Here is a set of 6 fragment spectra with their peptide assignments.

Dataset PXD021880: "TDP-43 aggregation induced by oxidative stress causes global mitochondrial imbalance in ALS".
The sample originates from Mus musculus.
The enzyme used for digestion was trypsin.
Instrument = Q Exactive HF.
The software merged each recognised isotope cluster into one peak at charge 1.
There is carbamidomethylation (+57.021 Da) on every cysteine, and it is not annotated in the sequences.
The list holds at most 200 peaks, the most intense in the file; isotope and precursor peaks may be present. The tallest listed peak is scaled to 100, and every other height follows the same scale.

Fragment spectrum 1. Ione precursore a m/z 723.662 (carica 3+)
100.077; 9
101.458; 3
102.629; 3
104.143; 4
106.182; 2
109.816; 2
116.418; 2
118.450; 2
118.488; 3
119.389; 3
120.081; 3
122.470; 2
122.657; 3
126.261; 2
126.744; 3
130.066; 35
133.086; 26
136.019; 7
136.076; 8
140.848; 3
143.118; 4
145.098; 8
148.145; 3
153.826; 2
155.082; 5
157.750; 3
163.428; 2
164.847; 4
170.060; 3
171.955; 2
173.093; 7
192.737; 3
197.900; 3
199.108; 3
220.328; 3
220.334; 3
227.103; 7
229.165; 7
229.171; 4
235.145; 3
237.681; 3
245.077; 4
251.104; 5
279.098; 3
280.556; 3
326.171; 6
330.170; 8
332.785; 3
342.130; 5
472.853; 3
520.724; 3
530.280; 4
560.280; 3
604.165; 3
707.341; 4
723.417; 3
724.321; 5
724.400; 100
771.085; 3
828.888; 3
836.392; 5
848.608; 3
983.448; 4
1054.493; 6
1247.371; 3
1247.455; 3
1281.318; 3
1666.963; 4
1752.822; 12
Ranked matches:
1. ATEDPEVMELAFEGMDKEK (strong)
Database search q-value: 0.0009
Fragment ions: y2-NH3++ at 130.066, y15 at 1752.822, a2 at 145.098, b2 at 173.093, int PEV at 326.171, y9 at 1054.493, b2-H2O at 155.082, int EDP at 342.130, y7 at 836.392, y8 at 983.448, y6 at 707.341, imm. F at 120.081

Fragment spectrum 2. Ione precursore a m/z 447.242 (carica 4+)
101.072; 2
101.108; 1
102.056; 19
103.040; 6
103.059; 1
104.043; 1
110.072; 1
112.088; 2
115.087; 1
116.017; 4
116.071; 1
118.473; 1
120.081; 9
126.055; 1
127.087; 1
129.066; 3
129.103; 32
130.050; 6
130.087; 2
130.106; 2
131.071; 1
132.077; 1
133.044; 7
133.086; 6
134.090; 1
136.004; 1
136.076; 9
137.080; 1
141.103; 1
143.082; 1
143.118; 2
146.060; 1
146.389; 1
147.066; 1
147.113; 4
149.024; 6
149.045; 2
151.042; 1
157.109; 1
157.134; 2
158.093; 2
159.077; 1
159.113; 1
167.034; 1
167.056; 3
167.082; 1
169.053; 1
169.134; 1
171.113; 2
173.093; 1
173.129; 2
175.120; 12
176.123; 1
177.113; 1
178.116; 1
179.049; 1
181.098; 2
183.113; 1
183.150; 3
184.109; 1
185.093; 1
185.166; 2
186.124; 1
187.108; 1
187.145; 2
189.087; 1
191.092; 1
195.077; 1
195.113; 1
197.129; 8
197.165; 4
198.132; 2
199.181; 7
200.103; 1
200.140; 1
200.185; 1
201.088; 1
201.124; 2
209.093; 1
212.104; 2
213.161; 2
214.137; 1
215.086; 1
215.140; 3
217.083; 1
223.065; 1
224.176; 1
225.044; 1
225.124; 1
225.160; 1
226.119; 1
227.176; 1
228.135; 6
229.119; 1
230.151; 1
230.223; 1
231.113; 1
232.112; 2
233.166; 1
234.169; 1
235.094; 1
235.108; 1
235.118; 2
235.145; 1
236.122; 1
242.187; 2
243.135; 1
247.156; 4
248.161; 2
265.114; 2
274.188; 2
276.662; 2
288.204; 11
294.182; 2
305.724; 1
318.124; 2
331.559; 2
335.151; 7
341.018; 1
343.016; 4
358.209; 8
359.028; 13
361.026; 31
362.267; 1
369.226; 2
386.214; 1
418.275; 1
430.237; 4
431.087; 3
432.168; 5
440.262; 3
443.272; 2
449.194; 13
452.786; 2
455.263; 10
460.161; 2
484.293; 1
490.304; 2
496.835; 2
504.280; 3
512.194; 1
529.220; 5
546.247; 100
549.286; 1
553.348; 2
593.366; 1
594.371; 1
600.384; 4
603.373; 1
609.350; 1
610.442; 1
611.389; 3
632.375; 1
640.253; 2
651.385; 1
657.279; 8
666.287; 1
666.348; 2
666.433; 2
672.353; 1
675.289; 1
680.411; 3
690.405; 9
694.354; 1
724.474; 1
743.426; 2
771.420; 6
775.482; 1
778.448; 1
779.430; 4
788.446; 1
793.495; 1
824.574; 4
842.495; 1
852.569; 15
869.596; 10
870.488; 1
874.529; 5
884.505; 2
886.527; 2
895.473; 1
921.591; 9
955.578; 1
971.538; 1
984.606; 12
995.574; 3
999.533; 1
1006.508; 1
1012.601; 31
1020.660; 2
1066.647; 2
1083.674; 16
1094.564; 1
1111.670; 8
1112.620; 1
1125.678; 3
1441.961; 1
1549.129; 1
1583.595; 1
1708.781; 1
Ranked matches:
1. KIVLRLECVEPNCR (very strong)
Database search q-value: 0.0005
Fragment ions: y4 at 546.247, b8 at 1012.601, imm. E at 102.056, a9 at 1083.674, b7 at 852.569, y3 at 449.194, a8 at 984.606, y1 at 175.120, y5-H2O at 657.279, b9 at 1111.670, y2 at 335.151, imm. C(cam) at 133.044, y4-NH3 at 529.220, y3-NH3 at 432.168, a7 at 824.574, b8-NH3 at 995.574, y2-NH3 at 318.124, y4-NH3++ at 265.114, b2 at 242.187, imm. R-NH3 at 112.088, y1-NH3 at 158.093, b7-NH3++ at 418.275, b5++ at 305.724, y5 at 675.289, b6++ at 362.267, b2-NH3 at 225.160, y1 13C at 176.123, a1 at 101.108, b2-H2O at 224.176, imm. E 13C at 103.059, b5 at 610.442, y1-H2O at 157.109

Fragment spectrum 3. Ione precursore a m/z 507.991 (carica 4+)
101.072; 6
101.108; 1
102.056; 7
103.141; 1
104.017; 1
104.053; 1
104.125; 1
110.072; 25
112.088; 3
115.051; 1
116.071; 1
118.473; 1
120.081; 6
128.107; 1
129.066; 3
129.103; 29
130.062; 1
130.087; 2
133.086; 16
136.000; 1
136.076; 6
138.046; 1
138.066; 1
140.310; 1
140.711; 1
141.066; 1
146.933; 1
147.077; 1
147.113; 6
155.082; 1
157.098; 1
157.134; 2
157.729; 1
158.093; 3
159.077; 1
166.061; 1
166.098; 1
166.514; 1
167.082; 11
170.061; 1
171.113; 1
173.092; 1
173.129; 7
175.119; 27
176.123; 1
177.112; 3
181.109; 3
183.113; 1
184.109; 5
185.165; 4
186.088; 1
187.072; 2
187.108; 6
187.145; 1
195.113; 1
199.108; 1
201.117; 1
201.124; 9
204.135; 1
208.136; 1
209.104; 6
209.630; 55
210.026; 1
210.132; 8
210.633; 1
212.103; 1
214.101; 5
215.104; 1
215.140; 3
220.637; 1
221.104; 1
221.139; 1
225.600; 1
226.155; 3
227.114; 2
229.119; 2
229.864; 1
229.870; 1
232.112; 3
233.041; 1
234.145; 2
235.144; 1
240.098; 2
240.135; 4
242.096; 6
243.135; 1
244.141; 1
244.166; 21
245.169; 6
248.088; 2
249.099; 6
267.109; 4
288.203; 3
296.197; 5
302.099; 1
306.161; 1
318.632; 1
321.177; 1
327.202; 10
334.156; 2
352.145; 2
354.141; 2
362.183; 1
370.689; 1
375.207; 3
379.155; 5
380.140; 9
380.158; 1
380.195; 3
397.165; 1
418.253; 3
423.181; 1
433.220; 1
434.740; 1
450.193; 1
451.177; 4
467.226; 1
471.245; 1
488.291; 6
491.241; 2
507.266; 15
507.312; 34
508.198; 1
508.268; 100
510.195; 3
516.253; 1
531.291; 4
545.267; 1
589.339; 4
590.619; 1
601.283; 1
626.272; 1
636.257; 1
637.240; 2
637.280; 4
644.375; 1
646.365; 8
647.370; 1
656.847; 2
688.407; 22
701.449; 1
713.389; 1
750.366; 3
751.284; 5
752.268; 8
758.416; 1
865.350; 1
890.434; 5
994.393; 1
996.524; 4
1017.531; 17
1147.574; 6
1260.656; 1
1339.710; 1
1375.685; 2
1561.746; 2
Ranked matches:
1. QMHAGEDLEKEDLDSRR (very strong)
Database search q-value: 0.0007
Fragment ions: y3++ at 209.630, y1 at 175.119, imm. H at 110.072, b3-NH3 at 380.140, y3++ 13C at 210.132, y5 at 646.365, b7-NH3 at 752.268, imm. E at 102.056, b2-H2O at 242.096, y9 at 1147.574, a1 at 101.072, b7-H2O at 751.284, y7 at 890.434, b3-H2O at 379.155, b4-NH3 at 451.177, y3 at 418.253, y1-NH3 at 158.093, a2 at 232.112, imm. R-NH3 at 112.088, y13 at 1561.746, y11 at 1375.685, b6-NH3 at 637.240, y3-NH3++ at 201.117, y10 at 1260.656, b4-H2O at 450.193, b9-NH3 at 994.393, imm. K at 101.108, imm. M at 104.053, b8-NH3 at 865.350, y4-NH3 at 516.253, b3-H2O 13C at 380.158, b3 at 397.165, y15+++ at 590.619, b6-H2O++ at 318.632, y3++ 13C2 at 210.633, b6-H2O at 636.257, int GED at 302.099, y1 13C at 176.123, b11-NH3++ at 626.272, b4-H2O++ at 225.600, y5 13C at 647.370

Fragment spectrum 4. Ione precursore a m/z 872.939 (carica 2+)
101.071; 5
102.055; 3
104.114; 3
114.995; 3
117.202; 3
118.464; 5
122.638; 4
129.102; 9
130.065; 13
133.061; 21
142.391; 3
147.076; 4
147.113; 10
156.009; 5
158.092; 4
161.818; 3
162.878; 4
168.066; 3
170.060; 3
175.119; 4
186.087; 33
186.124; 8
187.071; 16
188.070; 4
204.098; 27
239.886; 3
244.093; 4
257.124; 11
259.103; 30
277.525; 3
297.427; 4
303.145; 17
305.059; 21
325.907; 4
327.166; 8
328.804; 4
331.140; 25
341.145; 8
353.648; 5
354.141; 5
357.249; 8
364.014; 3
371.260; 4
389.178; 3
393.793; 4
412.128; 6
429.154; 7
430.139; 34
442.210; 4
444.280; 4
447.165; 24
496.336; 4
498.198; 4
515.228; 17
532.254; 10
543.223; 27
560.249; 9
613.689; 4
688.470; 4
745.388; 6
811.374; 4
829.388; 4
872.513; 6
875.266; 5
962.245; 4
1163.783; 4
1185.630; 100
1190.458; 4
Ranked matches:
1. SGNMGIPGTMNQISPLK (strong)
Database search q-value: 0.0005
Fragment ions: y11 at 1185.630, b5-NH3 at 430.139, b3 at 259.103, b6-NH3 at 543.223, b5 at 447.165, y1 at 147.113, a6 at 532.254, b6 at 560.249, y1-H2O at 129.102, y3 at 357.249, b5-H2O at 429.154, imm. Q at 101.071, y4 at 444.280

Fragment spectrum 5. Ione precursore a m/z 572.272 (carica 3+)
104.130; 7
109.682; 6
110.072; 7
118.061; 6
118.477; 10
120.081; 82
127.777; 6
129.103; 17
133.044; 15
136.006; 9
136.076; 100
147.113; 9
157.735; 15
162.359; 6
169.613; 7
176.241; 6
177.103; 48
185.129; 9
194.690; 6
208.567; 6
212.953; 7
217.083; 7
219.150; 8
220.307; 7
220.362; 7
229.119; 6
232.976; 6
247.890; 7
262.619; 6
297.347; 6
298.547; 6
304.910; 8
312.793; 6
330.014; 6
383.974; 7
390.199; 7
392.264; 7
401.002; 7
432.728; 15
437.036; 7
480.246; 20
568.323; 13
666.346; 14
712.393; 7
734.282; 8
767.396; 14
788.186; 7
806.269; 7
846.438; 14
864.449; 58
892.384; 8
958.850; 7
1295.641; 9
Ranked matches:
1. IDCFSEVPTSVFGEK (strong)
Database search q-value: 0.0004
Fragment ions: imm. F at 120.081, y8 at 864.449, y4 at 480.246, y1-H2O at 129.103, y8++ at 432.728, imm. C(cam) at 133.044, y6 at 666.346, y8-H2O at 846.438, y7 at 767.396, y1 at 147.113, b6-H2O at 734.282, b2 at 229.119

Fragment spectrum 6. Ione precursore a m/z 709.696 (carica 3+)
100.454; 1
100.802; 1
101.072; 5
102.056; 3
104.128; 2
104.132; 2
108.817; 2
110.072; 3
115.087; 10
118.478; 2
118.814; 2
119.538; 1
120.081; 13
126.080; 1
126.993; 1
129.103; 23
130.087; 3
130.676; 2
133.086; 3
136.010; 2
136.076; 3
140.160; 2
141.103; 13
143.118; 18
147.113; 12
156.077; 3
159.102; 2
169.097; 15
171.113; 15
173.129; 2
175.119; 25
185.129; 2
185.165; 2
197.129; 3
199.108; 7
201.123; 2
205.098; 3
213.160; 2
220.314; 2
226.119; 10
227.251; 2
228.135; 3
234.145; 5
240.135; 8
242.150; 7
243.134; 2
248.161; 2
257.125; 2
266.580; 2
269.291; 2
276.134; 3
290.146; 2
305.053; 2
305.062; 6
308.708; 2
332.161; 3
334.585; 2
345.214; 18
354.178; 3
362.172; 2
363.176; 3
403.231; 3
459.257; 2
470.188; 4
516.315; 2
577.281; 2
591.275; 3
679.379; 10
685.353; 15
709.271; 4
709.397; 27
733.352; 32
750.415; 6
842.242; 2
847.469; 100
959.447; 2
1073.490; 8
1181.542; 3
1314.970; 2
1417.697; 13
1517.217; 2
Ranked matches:
1. (pyro)-QKDDEKTPQGAVPAYLLDR (very strong)
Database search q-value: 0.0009
Fragment ions: y7 at 847.469, y1 at 175.119, y5 at 679.379, b2 at 240.135, y6 at 750.415, imm. Q at 101.072, b4 at 470.188, int GAV at 228.135, b11 at 1181.542, int PQGA at 354.178, imm. Y at 136.076, y3 at 403.231, b11++ at 591.275, int PAY at 332.161, imm. E at 102.056, int QGA at 257.125, y2 at 290.146, y4 at 516.315